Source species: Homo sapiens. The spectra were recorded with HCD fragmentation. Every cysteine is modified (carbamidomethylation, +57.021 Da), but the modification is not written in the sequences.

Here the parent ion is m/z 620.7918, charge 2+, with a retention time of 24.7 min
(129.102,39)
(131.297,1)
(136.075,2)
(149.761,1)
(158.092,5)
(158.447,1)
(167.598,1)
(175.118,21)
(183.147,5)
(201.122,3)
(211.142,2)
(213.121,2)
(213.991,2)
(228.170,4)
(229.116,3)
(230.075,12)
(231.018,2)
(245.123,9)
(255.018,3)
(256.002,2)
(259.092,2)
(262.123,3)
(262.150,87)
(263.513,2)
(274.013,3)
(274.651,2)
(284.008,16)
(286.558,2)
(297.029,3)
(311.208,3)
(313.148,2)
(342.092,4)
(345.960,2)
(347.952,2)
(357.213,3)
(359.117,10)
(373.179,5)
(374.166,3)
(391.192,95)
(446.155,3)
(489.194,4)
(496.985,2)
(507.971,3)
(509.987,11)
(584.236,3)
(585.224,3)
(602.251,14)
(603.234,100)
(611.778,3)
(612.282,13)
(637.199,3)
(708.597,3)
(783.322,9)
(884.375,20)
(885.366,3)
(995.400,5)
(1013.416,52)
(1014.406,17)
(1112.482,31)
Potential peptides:
#1 KVETYNDESR (0.99)
Molecular formula: C51H81N15O21 | Theoretical neutral mass: 1239.5731 Da | Mass error: -3.3 ppm | Backbone bonds with an ion: 7 of 9 | Protein match: Replication protein A 70 kDa DNA-binding subunit (RPA1, P27694) | Protein positions: 577-586 | Precursor neutral mass: 1239.569 Da
Fragment assignments: [(175.118, "y1"), (262.150, "y2"), (391.192, "y3"), (783.322, "y6"), (884.375, "y7"), (1013.416, "y8"), (1112.482, "y9"), (228.170, "b2"), (357.213, "b3"), (158.092, "y1-NH3"), (245.123, "y2-NH3"), (373.179, "y3-H2O"), (374.166, "y3-NH3"), (489.194, "y4-NH3"), (602.251, "y5-H2O"), (603.234, "y5-NH3"), (995.400, "y8-H2O"), (211.142, "b2-NH3"), (612.282, "precursor-NH3²⁺"), (201.122, "int. VE-CO"), (229.116, "int. VE"), (230.075, "int. ND"), (359.117, "int. NDE"), (136.075, "imm Y")]